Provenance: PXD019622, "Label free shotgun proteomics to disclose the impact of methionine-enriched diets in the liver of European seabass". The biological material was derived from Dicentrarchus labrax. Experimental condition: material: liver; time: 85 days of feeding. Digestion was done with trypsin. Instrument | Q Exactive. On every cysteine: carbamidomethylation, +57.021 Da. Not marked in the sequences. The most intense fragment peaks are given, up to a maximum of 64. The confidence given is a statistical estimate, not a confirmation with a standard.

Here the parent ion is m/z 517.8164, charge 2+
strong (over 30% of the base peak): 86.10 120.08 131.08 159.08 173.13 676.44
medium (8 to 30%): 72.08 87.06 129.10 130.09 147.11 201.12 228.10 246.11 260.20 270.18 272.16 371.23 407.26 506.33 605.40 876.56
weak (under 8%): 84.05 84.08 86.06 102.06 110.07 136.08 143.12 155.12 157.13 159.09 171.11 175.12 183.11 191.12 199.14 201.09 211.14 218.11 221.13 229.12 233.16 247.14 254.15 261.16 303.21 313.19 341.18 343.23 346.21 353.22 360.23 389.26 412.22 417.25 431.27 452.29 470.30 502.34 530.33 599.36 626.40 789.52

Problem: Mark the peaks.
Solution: y1 +K (147.11); y2 +L (260.20); y3 +F (407.26); y4 +V (506.33); y5 +V (605.40); y6 +A (676.44); y7 +L (789.52); y8 +S (876.56); b2 +SA (159.08); b3 +S (246.11); y1-H2O (129.10); y1-NH3 (130.09); y3-H2O (389.26); b3-H2O (228.10); b4-H2O (341.18); b5-H2O (412.22); a2 (131.08); a3 (218.11); AV-CO internal (143.12); AV internal (171.11); SL-CO internal (173.13); SL-H2O internal (183.11); VV internal (199.14); SL internal (201.12); FL-CO internal (233.16); VF internal (247.14); ASL-H2O internal (254.15); FL internal (261.16); AVV internal (270.18); ASL internal (272.16); VVF internal (346.21); VFL internal (360.23); SLAV internal (371.23); AVVF internal (417.25); imm(V) (72.08); imm(K-NH3) (84.08); imm(L/I) (86.10); imm(F) (120.08)

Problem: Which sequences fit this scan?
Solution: SASLAVVFLK
Confidence: 99%

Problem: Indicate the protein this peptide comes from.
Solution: Eukaryotic translation initiation factor 3 subunit C (EIF3C, E6ZH39), residues 253 to 262.